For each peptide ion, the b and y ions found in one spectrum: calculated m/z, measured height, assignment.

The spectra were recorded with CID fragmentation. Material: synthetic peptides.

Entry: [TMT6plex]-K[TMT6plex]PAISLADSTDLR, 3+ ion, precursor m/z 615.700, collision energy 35
mz 288.203 intens 480 y2
mz 294.218 intens 30 b1^2+
mz 378.263 intens 40 b3^2+
mz 434.805 intens 70 b4^2+
mz 478.321 intens 60 b5^2+
mz 534.863 intens 60 b6^2+
mz 570.381 intens 80 b7^2+
mz 587.428 intens 80 b1
mz 591.310 intens 110 y5
mz 627.895 intens 240 b8^2+
mz 671.411 intens 20 b9^2+
mz 706.337 intens 30 y6
mz 721.935 intens 10 b10^2+
mz 777.374 intens 40 y7
mz 779.448 intens 999 b11^2+
mz 835.990 intens 10 b12^2+
mz 868.602 intens 10 b4
mz 890.458 intens 10 y8
mz 977.490 intens 40 y9
mz 1258.664 intens 20 y12

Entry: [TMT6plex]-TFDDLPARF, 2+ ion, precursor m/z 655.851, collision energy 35
mz 331.218 intens 50 b1
mz 393.224 intens 10 y3
mz 417.211 intens 10 y7^2+
mz 478.286 intens 70 b2
mz 490.277 intens 120 y4
mz 573.311 intens 300 b8^2+
mz 593.313 intens 529 b3
mz 603.361 intens 999 y5
mz 708.340 intens 899 b4
mz 718.388 intens 430 y6
mz 821.424 intens 150 b5
mz 833.415 intens 50 y7
mz 980.484 intens 50 y8
mz 989.514 intens 30 b7

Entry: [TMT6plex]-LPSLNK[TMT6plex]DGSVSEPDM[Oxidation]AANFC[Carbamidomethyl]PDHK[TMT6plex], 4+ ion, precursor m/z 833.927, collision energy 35
mz 257.171 intens 42 y2^2+
mz 343.254 intens 208 b1
mz 363.211 intens 166 y4^2+
mz 376.276 intens 208 y1
mz 443.226 intens 83 y5^2+
mz 513.335 intens 375 y2
mz 516.760 intens 83 y6^2+
mz 517.569 intens 83 y11^3+
mz 556.366 intens 83 b6^2+
mz 573.782 intens 125 y7^2+
mz 609.300 intens 83 y8^2+
mz 613.879 intens 999 b7^2+
mz 628.362 intens 83 y3
mz 640.423 intens 42 b4
mz 642.390 intens 42 b8^2+
mz 644.819 intens 42 y9^2+
mz 685.906 intens 166 b9^2+
mz 718.337 intens 250 y10^2+
mz 725.414 intens 749 y4
mz 735.440 intens 458 b10^2+
mz 754.466 intens 83 b5
mz 775.850 intens 42 y11^2+
mz 778.956 intens 208 b11^2+
mz 824.376 intens 291 y12^2+
mz 843.477 intens 916 b12^2+
mz 885.445 intens 291 y5
mz 888.898 intens 42 y13^2+
mz 892.004 intens 42 b13^2+
mz 932.414 intens 125 y14^2+
mz 949.517 intens 291 b14^2+
mz 981.948 intens 42 y15^2+
mz 986.477 intens 166 b23^3+
mz 997.484 intens 708 y23^3+
mz 1023.035 intens 208 b15^2+
mz 1025.464 intens 42 y16^2+
mz 1032.513 intens 166 y6
mz 1053.975 intens 291 y17^2+
mz 1058.553 intens 208 b16^2+
mz 1094.072 intens 250 b17^2+
mz 1111.724 intens 42 b6
mz 1146.556 intens 125 y7
mz 1151.094 intens 166 b18^2+
mz 1217.594 intens 42 y8
mz 1224.628 intens 125 b19^2+
mz 1226.751 intens 83 b7
mz 1304.643 intens 125 b20^2+

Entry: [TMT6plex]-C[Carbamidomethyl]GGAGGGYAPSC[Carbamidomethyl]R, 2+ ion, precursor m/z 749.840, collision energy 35
mz 335.150 intens 20 y2
mz 377.171 intens 20 y6^2+
mz 390.201 intens 180 b1
mz 405.682 intens 10 y7^2+
mz 422.182 intens 20 y3
mz 434.193 intens 10 y8^2+
mz 447.222 intens 70 b2
mz 462.703 intens 20 y9^2+
mz 498.222 intens 10 y10^2+
mz 504.244 intens 150 b3
mz 519.234 intens 380 y4
mz 526.733 intens 20 y11^2+
mz 555.243 intens 20 y12^2+
mz 575.281 intens 220 b4
mz 590.271 intens 160 y5
mz 632.302 intens 120 b5
mz 689.324 intens 240 b6
mz 810.356 intens 80 y7
mz 867.378 intens 120 y8
mz 909.409 intens 569 b8
mz 924.399 intens 270 y9
mz 980.446 intens 999 b9
mz 995.436 intens 90 y10
mz 1052.458 intens 120 y11
mz 1077.499 intens 10 b10
mz 1109.479 intens 420 y12
mz 1164.531 intens 70 b11
mz 1324.561 intens 130 b12

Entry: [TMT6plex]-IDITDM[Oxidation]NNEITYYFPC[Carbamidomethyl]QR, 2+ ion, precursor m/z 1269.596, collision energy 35
mz 458.281 intens 420 b2
mz 463.208 intens 10 y3
mz 560.261 intens 500 y4
mz 571.365 intens 140 b3
mz 672.413 intens 110 b4
mz 707.329 intens 450 y5
mz 787.440 intens 999 b5
mz 870.393 intens 490 y6
mz 934.475 intens 30 b6
mz 984.417 intens 60 y15^2+
mz 1033.456 intens 310 y7
mz 1048.518 intens 40 b7
mz 1098.472 intens 60 y17^2+
mz 1134.504 intens 509 y8
mz 1162.561 intens 70 b8
mz 1247.588 intens 270 y9
mz 1291.604 intens 110 b9
mz 1376.630 intens 120 y10
mz 1404.688 intens 170 b10
mz 1490.673 intens 80 y11
mz 1505.735 intens 70 b11
mz 1604.716 intens 210 y12
mz 1668.799 intens 90 b12
mz 1751.752 intens 350 y13
mz 1831.862 intens 170 b13
mz 1866.779 intens 50 y14
mz 1967.826 intens 80 y15
mz 1978.931 intens 190 b14

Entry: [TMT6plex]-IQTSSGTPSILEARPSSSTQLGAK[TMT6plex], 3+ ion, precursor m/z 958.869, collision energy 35
mz 343.254 intens 134 b1
mz 376.276 intens 134 y1
mz 447.313 intens 62 y2
mz 471.313 intens 113 b2
mz 504.334 intens 113 y3
mz 554.314 intens 31 y9^2+
mz 572.361 intens 93 b3
mz 602.840 intens 21 y10^2+
mz 617.418 intens 124 y4
mz 659.393 intens 113 b4
mz 680.891 intens 62 y11^2+
mz 716.409 intens 999 y12^2+
mz 745.477 intens 72 y5
mz 746.425 intens 51 b5
mz 780.931 intens 62 y13^2+
mz 803.446 intens 62 b6
mz 835.967 intens 330 b14^2+
mz 837.473 intens 93 y14^2+
mz 846.525 intens 82 y6
mz 884.494 intens 21 b15^2+
mz 894.015 intens 62 y15^2+
mz 904.494 intens 608 b7
mz 928.010 intens 185 b16^2+
mz 933.557 intens 31 y7
mz 937.531 intens 649 y16^2+
mz 971.526 intens 41 b17^2+
mz 986.057 intens 258 y17^2+
mz 1001.547 intens 21 b8
mz 1015.042 intens 41 b18^2+
mz 1020.589 intens 41 y8
mz 1036.581 intens 82 y18^2+
mz 1065.092 intens 185 y19^2+
mz 1088.578 intens 41 b9
mz 1107.621 intens 41 y9
mz 1108.608 intens 165 y20^2+
mz 1129.595 intens 144 b20^2+
mz 1152.124 intens 402 y21^2+
mz 1186.137 intens 155 b21^2+
mz 1201.663 intens 165 b10
mz 1202.648 intens 319 y22^2+
mz 1204.673 intens 412 y10
mz 1214.648 intens 134 b22^2+
mz 1250.166 intens 185 b23^2+
mz 1266.677 intens 422 y23^2+
mz 1314.747 intens 124 b11
mz 1360.775 intens 999 y11
mz 1431.812 intens 41 y12
mz 1443.789 intens 319 b12
mz 1514.826 intens 41 b13
mz 1560.854 intens 21 y13
mz 1670.927 intens 21 b14
mz 1673.938 intens 21 y14
mz 1787.022 intens 10 y15
mz 1971.107 intens 21 y17

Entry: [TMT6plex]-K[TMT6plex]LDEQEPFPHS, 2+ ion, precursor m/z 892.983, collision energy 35
mz 340.162 intens 190 y3
mz 487.230 intens 20 y4
mz 536.824 intens 30 b5^2+
mz 584.283 intens 210 y5
mz 587.428 intens 110 b1
mz 601.345 intens 200 b6^2+
mz 649.871 intens 140 b7^2+
mz 700.512 intens 90 b2
mz 723.406 intens 549 b8^2+
mz 771.932 intens 150 b9^2+
mz 815.539 intens 679 b3
mz 840.461 intens 999 b10^2+
mz 841.384 intens 250 y7
mz 944.582 intens 100 b4
mz 970.427 intens 190 y8
mz 1072.640 intens 110 b5
mz 1085.453 intens 30 y9
mz 1198.537 intens 40 y10
mz 1201.683 intens 739 b6
mz 1298.736 intens 40 b7
mz 1445.804 intens 509 b8

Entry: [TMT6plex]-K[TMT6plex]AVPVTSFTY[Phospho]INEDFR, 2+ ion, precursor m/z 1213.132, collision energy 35
mz 437.214 intens 40 y3
mz 566.257 intens 20 y4
mz 587.428 intens 400 b1
mz 644.905 intens 10 b8^2+
mz 658.465 intens 470 b2
mz 680.300 intens 80 y5
mz 686.284 intens 20 y10^2+
mz 757.534 intens 999 b3
mz 793.384 intens 80 y6
mz 816.944 intens 20 b10^2+
mz 854.586 intens 20 b4
mz 873.486 intens 10 b11^2+
mz 884.403 intens 10 y14^2+
mz 930.507 intens 20 b12^2+
mz 953.655 intens 210 b5
mz 995.029 intens 20 b13^2+
mz 1036.414 intens 90 y7
mz 1052.542 intens 20 b14^2+
mz 1054.703 intens 100 b6
mz 1126.076 intens 80 b15^2+
mz 1137.461 intens 90 y8
mz 1141.734 intens 200 b7
mz 1284.530 intens 80 y9
mz 1288.803 intens 70 b8
mz 1371.562 intens 120 y10
mz 1389.851 intens 50 b9
mz 1472.609 intens 170 y11
mz 1571.678 intens 130 y12
mz 1632.880 intens 70 b10
mz 1668.731 intens 749 y13
mz 1745.964 intens 50 b11
mz 1767.799 intens 110 y14
mz 1838.836 intens 110 y15
mz 1860.007 intens 20 b12
mz 1989.050 intens 60 b13